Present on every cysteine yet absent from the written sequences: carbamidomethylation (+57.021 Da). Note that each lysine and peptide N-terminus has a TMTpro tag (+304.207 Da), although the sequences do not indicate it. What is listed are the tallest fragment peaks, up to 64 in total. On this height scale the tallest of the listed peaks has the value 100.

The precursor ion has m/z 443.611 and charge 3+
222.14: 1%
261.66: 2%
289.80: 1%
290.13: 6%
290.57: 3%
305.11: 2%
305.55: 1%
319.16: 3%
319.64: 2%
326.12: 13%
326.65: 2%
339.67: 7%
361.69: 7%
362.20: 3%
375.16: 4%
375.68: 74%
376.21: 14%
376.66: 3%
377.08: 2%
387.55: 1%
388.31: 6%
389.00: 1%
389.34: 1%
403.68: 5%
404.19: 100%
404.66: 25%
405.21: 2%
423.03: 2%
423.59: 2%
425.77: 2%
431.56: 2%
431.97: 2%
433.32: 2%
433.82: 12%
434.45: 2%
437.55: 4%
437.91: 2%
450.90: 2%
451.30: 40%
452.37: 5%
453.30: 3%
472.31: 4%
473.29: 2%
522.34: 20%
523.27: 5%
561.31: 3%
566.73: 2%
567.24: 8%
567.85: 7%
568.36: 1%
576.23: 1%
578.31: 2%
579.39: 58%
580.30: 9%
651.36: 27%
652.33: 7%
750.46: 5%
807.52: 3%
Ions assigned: 451.30 is y1 +K, 522.34 is y2 +A, 261.66 is y2(2+), 579.39 is y3 +G, 339.67 is y4(2+) +V, 651.36 is b3 +FQA, 326.12 is b3(2+), 750.46 is b4 +V, 376.21 is b4(2+), 807.52 is b5 +G, 404.19 is b5(2+), 433.32 is y1-H2O, 561.31 is y3-H2O, 523.27 is y2 M+1, 652.33 is b3 M+1
Sequences that fit:
* FQAVGAK [0.99]
Molecular formula: C49[13C]14H103N11[15N]4O15 | Theoretical neutral mass: 1327.8109 Da | Explained intensity: 56% | Taxon: Streptomyces formicae

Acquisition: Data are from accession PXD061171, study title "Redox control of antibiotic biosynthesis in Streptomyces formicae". Species sampled: Streptomyces formicae. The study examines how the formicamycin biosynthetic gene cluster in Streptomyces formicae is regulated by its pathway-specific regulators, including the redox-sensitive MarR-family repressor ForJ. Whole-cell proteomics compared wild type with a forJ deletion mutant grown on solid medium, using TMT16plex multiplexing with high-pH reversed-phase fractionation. Sample conditions: material: whole-cell biomass; medium: SFM agar; time: 5 days growth. Digestion enzyme: trypsin. MS instrument: Orbitrap Eclipse | fragmentation: CID. Fragments were measured at unit resolution, so match them within 0.5 m/z.